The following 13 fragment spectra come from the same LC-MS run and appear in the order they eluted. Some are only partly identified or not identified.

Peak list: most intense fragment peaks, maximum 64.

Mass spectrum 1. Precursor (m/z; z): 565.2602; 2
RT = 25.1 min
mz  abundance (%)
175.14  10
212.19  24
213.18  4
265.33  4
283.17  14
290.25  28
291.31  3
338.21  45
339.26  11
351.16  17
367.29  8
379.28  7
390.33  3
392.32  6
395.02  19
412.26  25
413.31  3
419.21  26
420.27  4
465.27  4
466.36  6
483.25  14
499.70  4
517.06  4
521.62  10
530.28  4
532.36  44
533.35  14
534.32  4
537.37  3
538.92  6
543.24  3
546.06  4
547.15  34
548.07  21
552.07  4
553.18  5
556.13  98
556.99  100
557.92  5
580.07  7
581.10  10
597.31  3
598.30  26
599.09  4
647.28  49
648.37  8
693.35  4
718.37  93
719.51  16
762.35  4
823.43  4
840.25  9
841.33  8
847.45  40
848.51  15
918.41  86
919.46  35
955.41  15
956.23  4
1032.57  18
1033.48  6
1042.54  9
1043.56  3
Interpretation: PNAEADIEDR
Est. probability: 0.99
Fragment ions:
- y1, 175.14
- b2, 212.19
- b3, 283.17
- y2, 290.25
- b4, 412.26
- b4 M+1, 413.31
- y3, 419.21
- y3 M+1, 420.27
- b5-H2O, 465.27
- b5-NH3, 466.36
- b5, 483.25
- y4, 532.36
- y4 M+1, 533.35
- prec-H2O^2+, 556.13
- b6, 598.30
- y5, 647.28
- y5 M+1, 648.37
- b7-H2O, 693.35
- y6, 718.37
- y6 M+1, 719.51
- b8-NH3, 823.43
- y7, 847.45
- y7 M+1, 848.51
- y8, 918.41
- y8 M+1, 919.46
- b9, 955.41
- b9 M+1, 956.23
- y9, 1032.57
- y9 M+1, 1033.48

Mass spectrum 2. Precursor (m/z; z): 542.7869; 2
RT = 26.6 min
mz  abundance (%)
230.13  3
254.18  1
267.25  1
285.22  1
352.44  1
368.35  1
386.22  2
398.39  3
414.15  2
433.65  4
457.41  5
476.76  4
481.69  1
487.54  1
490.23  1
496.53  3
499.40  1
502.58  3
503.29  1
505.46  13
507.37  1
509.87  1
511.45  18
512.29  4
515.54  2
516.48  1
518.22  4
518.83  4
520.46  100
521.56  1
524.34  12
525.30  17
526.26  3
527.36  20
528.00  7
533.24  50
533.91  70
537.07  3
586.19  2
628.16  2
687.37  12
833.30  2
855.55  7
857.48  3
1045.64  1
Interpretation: LNGITEARPN
Est. probability: 0.90
Fragment ions:
- y2, 230.13
- b4, 398.39
- y4, 457.41
- prec-H2O^2+, 533.91
- y6, 687.37
- b8, 855.55
- y8, 857.48

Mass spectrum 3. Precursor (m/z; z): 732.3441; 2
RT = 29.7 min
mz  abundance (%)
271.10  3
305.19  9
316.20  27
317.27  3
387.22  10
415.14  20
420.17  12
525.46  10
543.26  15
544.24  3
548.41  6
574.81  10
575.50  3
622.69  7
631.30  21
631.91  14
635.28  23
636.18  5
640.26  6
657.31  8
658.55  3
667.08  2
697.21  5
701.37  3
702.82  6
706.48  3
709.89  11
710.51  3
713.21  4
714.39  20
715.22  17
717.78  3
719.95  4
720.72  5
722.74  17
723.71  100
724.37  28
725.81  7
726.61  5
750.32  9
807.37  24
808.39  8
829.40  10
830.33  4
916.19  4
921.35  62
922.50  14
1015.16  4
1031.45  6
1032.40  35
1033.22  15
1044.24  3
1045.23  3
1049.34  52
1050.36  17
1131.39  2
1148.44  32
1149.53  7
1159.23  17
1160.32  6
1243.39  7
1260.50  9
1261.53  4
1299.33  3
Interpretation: MALVQNGDSQDTGK
Est. probability: 0.99
Fragment ions:
- y3, 305.19
- b3, 316.20
- a4, 387.22
- b4, 415.14
- y4, 420.17
- y10^2+ or b5-H2O, 525.46
- b5, 543.26
- b5 M+1, 544.24
- y5, 548.41
- y11^2+, 574.81
- y12^2+, 631.30
- y6, 635.28
- y6 M+1, 636.18
- b6-NH3, 640.26
- b6, 657.31
- y13^2+, 667.08
- b7-NH3, 697.21
- b7, 714.39
- prec-H2O^2+, 723.71
- y7, 750.32
- y8, 807.37
- y8 M+1, 808.39
- b8, 829.40
- b8 M+1, 830.33
- b9, 916.19
- y9, 921.35
- y9 M+1, 922.50
- y10-H2O, 1031.45
- y10-NH3, 1032.40
- y10-NH3 M+1, 1033.22
- y10, 1049.34
- y10 M+1, 1050.36
- y11, 1148.44
- y11 M+1, 1149.53
- b11, 1159.23
- b11 M+1, 1160.32
- b12, 1260.50

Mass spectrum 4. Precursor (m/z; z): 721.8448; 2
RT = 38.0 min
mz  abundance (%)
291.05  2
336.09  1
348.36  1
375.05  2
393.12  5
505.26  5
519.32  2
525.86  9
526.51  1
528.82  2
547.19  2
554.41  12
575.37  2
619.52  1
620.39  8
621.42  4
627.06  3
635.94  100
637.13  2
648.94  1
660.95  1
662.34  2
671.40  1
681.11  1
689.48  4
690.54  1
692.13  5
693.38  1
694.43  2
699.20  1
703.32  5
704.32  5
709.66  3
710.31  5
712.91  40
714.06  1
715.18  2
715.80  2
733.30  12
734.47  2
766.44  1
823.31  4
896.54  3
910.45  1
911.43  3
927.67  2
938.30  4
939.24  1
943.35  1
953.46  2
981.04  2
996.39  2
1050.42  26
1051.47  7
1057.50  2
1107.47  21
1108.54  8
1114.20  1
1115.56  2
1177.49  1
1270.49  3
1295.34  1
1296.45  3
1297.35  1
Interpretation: TAYGPGYIDEQTK
Est. probability: 0.99
Fragment ions:
- b4, 393.12
- y4, 505.26
- y9^2+, 525.86
- y10^2+, 554.41
- y5, 620.39
- y5 M+1, 621.42
- y11^2+, 635.94
- b7-H2O, 692.13
- b7, 710.31
- prec-H2O^2+, 712.91
- y6, 733.30
- y6 M+1, 734.47
- b8, 823.31
- y7, 896.54
- b9, 938.30
- b9 M+1, 939.24
- y9, 1050.42
- y9 M+1, 1051.47
- y10, 1107.47
- y10 M+1, 1108.54
- y11, 1270.49
- b12, 1296.45
- b12 M+1, 1297.35

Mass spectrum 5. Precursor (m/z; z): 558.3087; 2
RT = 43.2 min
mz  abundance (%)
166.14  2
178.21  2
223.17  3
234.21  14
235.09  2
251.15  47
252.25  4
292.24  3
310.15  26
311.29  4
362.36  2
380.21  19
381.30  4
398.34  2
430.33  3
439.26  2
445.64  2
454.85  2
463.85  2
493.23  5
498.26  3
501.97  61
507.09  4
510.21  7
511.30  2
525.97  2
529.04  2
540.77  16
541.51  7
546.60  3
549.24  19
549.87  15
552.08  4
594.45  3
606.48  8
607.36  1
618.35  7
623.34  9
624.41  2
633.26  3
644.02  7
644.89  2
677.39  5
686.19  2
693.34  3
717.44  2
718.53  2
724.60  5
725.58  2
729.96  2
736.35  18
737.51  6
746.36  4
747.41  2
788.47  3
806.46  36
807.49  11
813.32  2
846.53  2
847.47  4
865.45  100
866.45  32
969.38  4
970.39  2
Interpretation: IHEIIAEYK
Est. probability: 0.99
Fragment ions:
- a2, 223.17
- b2, 251.15
- y2-H2O, 292.24
- y2, 310.15
- b3, 380.21
- b3 M+1, 381.30
- y3, 439.26
- y8^2+, 501.97
- y4, 510.21
- y4 M+1, 511.30
- prec-H2O^2+, 549.24
- y5, 623.34
- y5 M+1, 624.41
- b6, 677.39
- y6, 736.35
- y6 M+1, 737.51
- b7-H2O, 788.47
- b7, 806.46
- b7 M+1, 807.49
- y7-H2O, 847.47
- y7, 865.45
- y7 M+1, 866.45
- b8, 969.38
- b8 M+1, 970.39

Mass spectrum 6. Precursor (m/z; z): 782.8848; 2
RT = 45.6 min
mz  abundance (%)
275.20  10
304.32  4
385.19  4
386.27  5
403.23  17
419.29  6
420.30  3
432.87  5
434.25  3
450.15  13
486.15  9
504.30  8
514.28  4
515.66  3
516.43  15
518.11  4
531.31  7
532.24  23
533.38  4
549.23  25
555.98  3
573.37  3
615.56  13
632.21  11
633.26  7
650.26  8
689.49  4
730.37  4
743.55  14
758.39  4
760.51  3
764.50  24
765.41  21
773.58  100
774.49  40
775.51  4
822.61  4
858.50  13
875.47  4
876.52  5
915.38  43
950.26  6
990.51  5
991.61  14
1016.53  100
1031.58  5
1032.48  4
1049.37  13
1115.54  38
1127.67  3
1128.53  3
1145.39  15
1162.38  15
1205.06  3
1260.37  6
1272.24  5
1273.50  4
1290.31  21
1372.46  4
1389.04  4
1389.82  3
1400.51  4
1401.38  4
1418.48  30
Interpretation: N[+0.9840]GNYVTGDQVIQGAK
Est. probability: 0.85
Also possible: NGN[+0.9840]YVTGDQVIQGAK 0.10
Fragment ions (best match):
- y3, 275.20
- y4-H2O, 385.19
- y4-NH3, 386.27
- y4, 403.23
- b4, 450.15
- y5, 516.43
- b5-H2O, 531.31
- b5-NH3, 532.24
- b5-NH3 M+1, 533.38
- b5, 549.23
- y6, 615.56
- b6-H2O, 632.21
- b6, 650.26
- y7, 743.55
- prec-H2O^2+, 773.58
- y8, 858.50
- y9, 915.38
- b9, 950.26
- y10, 1016.53
- b10-H2O, 1031.58
- b10, 1049.37
- y11, 1115.54
- b11-NH3, 1145.39
- b11, 1162.38
- b12-NH3, 1273.50
- b14-H2O, 1400.51
- b14-H2O M+1, 1401.38
- b14, 1418.48

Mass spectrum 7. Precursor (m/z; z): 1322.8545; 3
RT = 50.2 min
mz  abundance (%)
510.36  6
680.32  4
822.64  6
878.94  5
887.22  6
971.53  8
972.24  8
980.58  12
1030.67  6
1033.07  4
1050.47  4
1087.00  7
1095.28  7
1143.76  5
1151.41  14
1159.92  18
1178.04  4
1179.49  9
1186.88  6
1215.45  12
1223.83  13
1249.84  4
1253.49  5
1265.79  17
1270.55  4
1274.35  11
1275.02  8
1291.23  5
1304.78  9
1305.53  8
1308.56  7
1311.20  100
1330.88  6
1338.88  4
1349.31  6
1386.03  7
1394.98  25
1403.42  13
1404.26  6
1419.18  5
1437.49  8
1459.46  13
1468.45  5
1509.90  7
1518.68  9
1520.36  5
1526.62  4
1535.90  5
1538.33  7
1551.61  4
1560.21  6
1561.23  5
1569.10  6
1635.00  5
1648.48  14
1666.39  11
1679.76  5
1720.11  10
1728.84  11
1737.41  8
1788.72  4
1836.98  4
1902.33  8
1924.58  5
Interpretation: not identified

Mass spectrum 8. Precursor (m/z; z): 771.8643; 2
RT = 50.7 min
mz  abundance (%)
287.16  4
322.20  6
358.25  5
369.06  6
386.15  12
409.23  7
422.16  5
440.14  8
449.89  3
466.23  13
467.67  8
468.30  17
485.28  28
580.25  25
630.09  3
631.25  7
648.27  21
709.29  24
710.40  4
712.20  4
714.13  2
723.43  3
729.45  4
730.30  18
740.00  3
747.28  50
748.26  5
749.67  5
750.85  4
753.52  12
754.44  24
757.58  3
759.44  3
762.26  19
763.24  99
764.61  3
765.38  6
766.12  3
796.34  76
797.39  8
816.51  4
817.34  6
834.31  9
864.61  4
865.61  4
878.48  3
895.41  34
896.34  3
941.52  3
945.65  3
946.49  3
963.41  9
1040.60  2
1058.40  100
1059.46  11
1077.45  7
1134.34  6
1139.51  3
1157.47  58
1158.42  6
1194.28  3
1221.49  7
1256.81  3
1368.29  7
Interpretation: N[+0.9840]GNVVYVSENGSFR
Est. probability: 0.85
Also possible: NGN[+0.9840]VVYVSENGSFR 0.10
Fragment ions (best match):
- b3, 287.16
- y2, 322.20
- a4, 358.25
- b4-NH3, 369.06
- b4, 386.15
- y3, 409.23
- y4, 466.23
- b5-NH3, 468.30
- b5, 485.28
- y5, 580.25
- b6-NH3, 631.25
- b6, 648.27
- y6, 709.29
- y6 M+1, 710.40
- b7-H2O, 729.45
- b7-NH3, 730.30
- b7, 747.28
- b7 M+1, 748.26
- prec-H2O^2+, 763.24
- y7, 796.34
- y7 M+1, 797.39
- b8-H2O, 816.51
- b8-NH3, 817.34
- b8, 834.31
- y8, 895.41
- y8 M+1, 896.34
- b9, 963.41
- y9, 1058.40
- b10, 1077.45
- b11, 1134.34
- y10-H2O, 1139.51
- y10, 1157.47
- y10 M+1, 1158.42
- b12, 1221.49

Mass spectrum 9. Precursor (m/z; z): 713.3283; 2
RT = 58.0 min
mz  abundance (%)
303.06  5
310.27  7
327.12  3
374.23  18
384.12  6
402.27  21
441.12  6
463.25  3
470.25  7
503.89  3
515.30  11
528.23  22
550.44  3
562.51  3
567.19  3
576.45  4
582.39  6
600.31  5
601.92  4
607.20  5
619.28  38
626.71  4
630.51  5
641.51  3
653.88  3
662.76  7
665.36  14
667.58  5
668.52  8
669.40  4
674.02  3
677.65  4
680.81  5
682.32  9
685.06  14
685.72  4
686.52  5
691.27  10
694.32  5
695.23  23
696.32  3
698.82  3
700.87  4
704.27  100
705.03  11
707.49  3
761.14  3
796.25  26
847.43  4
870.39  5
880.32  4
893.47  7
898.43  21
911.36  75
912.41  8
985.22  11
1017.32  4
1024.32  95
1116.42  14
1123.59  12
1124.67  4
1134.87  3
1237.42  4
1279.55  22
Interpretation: TSNVIDMHSMYK
Est. probability: 0.99
Fragment ions:
- b3, 303.06
- y2, 310.27
- a4, 374.23
- b4-H2O, 384.12
- b4, 402.27
- y3, 441.12
- b5, 515.30
- y4, 528.23
- y9^2+, 562.51
- y10^2+, 619.28
- b6, 630.51
- y11^2+, 662.76
- y5, 665.36
- prec-H2O^2+, 704.27
- y6, 796.25
- a8, 870.39
- b8-H2O, 880.32
- y7-H2O, 893.47
- b8, 898.43
- y7, 911.36
- y7 M+1, 912.41
- b9, 985.22
- y8, 1024.32
- b10, 1116.42
- y9, 1123.59
- y9 M+1, 1124.67
- y10, 1237.42
- b11, 1279.55

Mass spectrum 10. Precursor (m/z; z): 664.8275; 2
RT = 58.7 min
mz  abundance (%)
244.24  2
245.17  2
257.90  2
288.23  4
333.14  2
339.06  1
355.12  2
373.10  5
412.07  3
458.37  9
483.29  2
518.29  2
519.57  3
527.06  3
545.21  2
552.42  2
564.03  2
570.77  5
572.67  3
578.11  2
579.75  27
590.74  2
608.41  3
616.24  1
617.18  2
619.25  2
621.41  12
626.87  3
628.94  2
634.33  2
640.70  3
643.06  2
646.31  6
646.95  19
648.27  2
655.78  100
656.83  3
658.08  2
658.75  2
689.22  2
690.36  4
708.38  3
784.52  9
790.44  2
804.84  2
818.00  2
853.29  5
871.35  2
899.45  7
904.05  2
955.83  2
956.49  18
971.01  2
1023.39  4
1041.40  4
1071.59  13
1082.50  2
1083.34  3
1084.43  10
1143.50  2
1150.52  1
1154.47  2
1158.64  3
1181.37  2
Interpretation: LGSN[+0.9840]GDYYGIIR
Est. probability: 0.99
Fragment ions:
- y2, 288.23
- b4-H2O, 355.12
- b4, 373.10
- b5-H2O, 412.07
- y4, 458.37
- b6, 545.21
- y10^2+, 579.75
- y11^2+, 608.41
- y5, 621.41
- prec-H2O^2+, 655.78
- b7-H2O, 690.36
- b7, 708.38
- y6, 784.52
- b8-H2O, 853.29
- b8, 871.35
- y7, 899.45
- y8, 956.49
- b10-H2O, 1023.39
- b10, 1041.40
- y9, 1071.59
- y10, 1158.64

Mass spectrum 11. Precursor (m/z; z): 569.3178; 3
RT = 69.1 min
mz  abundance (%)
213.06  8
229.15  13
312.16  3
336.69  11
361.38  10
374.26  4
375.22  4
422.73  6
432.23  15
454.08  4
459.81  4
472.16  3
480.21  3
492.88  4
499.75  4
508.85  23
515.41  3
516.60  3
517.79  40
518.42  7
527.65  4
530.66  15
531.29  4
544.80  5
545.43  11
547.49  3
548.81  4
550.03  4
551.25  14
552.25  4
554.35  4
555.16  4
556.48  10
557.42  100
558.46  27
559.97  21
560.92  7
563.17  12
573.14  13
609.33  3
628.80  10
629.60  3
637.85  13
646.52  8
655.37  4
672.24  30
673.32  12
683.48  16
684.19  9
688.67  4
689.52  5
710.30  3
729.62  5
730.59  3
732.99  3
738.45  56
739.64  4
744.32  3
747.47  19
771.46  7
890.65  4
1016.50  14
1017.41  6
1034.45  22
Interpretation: LVVNFVN[+0.9840]GDTTIATIK
Est. probability: 0.90
Fragment ions:
- b2, 213.06
- b3, 312.16
- b6^2+, 336.69
- y3, 361.38
- y4, 432.23
- b9^2+, 480.21
- y10-H2O^2+, 508.85
- y10^2+, 517.79
- b10^2+, 530.66
- y5, 545.43
- b5, 573.14
- b12-H2O^2+, 628.80
- b12^2+, 637.85
- y6, 646.52
- b6-NH3, 655.37
- b6, 672.24
- y14-H2O^2+, 738.45
- y7 or y14^2+, 747.47
- y10-H2O, 1016.50
- y10-H2O M+1, 1017.41
- y10, 1034.45

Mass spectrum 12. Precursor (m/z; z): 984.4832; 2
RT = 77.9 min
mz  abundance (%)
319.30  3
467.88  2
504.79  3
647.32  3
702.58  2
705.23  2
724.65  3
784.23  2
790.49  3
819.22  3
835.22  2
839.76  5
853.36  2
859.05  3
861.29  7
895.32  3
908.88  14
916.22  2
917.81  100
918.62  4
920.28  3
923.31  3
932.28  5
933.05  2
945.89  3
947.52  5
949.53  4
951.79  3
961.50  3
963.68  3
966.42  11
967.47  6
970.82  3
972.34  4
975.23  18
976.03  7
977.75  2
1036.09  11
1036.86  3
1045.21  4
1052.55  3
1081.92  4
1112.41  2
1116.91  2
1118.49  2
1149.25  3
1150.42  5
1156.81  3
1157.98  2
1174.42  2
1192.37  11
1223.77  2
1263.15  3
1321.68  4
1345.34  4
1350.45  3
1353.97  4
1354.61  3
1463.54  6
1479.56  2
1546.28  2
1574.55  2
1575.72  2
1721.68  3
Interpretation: FVLEGTEFLNEALEELN[+0.9840]
Est. probability: 0.95
Fragment ions:
- a8, 895.32
- b16^2+, 917.81
- b8, 923.31
- y8, 932.28
- prec-H2O^2+, 975.23
- b10, 1150.42
- y10-H2O, 1174.42
- y10, 1192.37
- b12, 1350.45
- b13, 1463.54
- y13, 1479.56
- b14-H2O, 1574.55

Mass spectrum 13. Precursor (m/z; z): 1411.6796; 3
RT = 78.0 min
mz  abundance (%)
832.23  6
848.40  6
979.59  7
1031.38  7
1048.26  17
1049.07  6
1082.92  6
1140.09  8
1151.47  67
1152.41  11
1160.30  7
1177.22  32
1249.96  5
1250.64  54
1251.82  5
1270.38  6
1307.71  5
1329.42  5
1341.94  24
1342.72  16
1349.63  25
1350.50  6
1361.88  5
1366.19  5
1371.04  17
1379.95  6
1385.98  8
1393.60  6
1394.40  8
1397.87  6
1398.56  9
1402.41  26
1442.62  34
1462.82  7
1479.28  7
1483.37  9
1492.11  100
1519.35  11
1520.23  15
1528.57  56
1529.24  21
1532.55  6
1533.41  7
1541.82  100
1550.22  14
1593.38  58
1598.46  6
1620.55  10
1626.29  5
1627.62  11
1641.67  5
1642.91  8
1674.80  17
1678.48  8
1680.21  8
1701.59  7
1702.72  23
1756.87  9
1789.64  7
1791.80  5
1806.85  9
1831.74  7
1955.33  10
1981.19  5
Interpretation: DYYENEAYEPYIQLYNQYLANLLVVN[+0.9840]GFTQEEAVR
Est. probability: 0.85
Fragment ions:
- y7, 832.23
- y8, 979.59
- b8-NH3, 1031.38
- b8, 1048.26
- b8 M+1, 1049.07
- y19^2+, 1082.92
- y20^2+, 1140.09
- y10, 1151.47
- y10 M+1, 1152.41
- b9-NH3, 1160.30
- b9, 1177.22
- y11, 1250.64
- y11 M+1, 1251.82
- y23^2+, 1341.94
- y12, 1349.63
- y12 M+1, 1350.50
- b22^2+, 1385.98
- y24^2+, 1398.56
- b23^2+, 1442.62
- y13, 1462.82
- b24-H2O^2+, 1483.37
- b24^2+, 1492.11
- y26-NH3^2+ or y26-H2O^2+, 1520.23
- y26^2+, 1528.57
- b25^2+, 1541.82
- y27^2+, 1593.38
- b27^2+, 1627.62
- y28^2+, 1674.80
- b13, 1678.48
- b14, 1791.80
- b30-H2O^2+, 1806.85
- y31^2+, 1831.74

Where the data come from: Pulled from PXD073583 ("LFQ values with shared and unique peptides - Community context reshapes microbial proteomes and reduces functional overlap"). Sample conditions: medium: YCFA medium. Proteins were cut into peptides with trypsin. The fragmentation method was CID. Fragment masses are of low resolution, good to about 0.5 m/z.